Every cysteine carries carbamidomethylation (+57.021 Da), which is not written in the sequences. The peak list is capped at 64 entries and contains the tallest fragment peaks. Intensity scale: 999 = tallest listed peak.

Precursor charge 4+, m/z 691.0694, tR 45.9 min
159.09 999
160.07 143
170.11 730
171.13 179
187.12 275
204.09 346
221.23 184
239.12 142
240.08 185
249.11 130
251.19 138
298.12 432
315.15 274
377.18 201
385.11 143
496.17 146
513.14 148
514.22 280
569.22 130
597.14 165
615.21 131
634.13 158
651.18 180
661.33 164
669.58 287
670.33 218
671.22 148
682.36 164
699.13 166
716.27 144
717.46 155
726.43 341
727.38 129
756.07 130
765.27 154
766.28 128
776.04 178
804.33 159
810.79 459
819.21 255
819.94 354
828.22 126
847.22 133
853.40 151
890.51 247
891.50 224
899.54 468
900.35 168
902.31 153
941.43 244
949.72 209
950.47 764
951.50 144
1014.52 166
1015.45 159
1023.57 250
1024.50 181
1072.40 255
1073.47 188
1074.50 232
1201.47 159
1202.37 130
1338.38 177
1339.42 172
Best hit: WQQGN(+0.98)TFTCSVLHEGLHNHHTEK, probability 50%; or WQQ(+0.98)GNTFTCSVLHEGLHNHHTEK, probability 30%
Localization is not certain.
Observed mass: 2760.248 Da
Assignments (best match):
159.09  imm W
298.12  b(2)-NH3
315.15  b(2)
377.18  y(3)
496.17  y(4)-H2O
514.22  y(4)
597.14  b(5)-H2O
615.21  b(5)
651.18  y(5)
716.27  b(6)
726.43  y(12)^2
765.27  y(6)
776.04  y(13)^2
899.54  y(15)^2
902.31  y(7)
1023.57  y(17)^2
1072.40  y(9)
1073.47  y(9) 13C
1074.50  y(18)^2
1201.47  y(10)
1202.37  y(10) 13C

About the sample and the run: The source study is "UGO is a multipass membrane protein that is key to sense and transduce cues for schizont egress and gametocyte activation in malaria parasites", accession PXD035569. Species of origin: Plasmodium berghei ANKA. Co-immunoprecipitation from purified gametocytes, on-bead trypsin digestion; nanoLC (Easy nLC1200) ESI-MS/MS on Orbitrap Fusion Lumos, data-dependent acquisition, MS1 at 120000 resolution, 3 s cycle. Sample details: strain: ANKA; material: purified gametocytes; extract: co-immunoprecipitation, on-bead trypsin digest. The protein sample was treated with trypsin for digestion. Measurements were performed with Orbitrap Fusion Lumos as the instrument. Fragment masses are of low resolution, good to about 0.5 m/z.